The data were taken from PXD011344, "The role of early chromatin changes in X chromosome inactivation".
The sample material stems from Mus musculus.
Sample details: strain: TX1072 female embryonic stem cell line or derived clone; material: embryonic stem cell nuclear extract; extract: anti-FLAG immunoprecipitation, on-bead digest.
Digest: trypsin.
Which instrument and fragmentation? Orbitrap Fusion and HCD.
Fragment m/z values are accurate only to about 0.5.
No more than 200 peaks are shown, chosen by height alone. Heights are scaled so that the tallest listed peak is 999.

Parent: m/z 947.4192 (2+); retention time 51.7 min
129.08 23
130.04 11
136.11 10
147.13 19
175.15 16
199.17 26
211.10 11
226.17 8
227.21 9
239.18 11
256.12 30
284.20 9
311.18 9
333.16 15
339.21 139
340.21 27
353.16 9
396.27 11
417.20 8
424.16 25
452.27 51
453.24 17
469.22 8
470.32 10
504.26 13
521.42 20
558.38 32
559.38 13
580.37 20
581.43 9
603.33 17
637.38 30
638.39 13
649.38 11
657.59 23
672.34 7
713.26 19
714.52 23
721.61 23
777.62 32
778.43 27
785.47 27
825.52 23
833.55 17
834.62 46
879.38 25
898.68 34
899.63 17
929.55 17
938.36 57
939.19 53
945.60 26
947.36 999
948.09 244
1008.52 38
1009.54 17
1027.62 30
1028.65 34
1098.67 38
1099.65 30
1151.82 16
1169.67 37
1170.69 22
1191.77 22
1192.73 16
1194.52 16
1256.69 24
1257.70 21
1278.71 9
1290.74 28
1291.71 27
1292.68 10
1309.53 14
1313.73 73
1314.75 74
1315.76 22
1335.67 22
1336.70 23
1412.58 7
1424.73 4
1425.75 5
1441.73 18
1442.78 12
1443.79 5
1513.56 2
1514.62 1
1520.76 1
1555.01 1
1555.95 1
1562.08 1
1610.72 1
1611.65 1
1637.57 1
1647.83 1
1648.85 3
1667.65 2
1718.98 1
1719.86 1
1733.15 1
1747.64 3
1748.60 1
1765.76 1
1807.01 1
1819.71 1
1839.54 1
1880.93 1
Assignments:
938.36	precursor-18^2+
834.62	y16^2+
1008.52	y9
256.12	a3
199.17	a2
879.38	y8
825.52	y16-18^2+
1009.54	y9 isotope
1194.52	y11
175.15	y1
333.16	y3
1309.53	y12
649.38	y6
284.20	b3
227.21	b2
353.16	a4
672.34	a7
1412.58	y13
1648.85	b16
Proposed peptide: LIGPTCDSVEDDMNASAR, confident
PTMs: none; Chemical formula: C75H124N22O31S2; Calculated mass: 1892.8244 Da; Observed mass: 1892.824 Da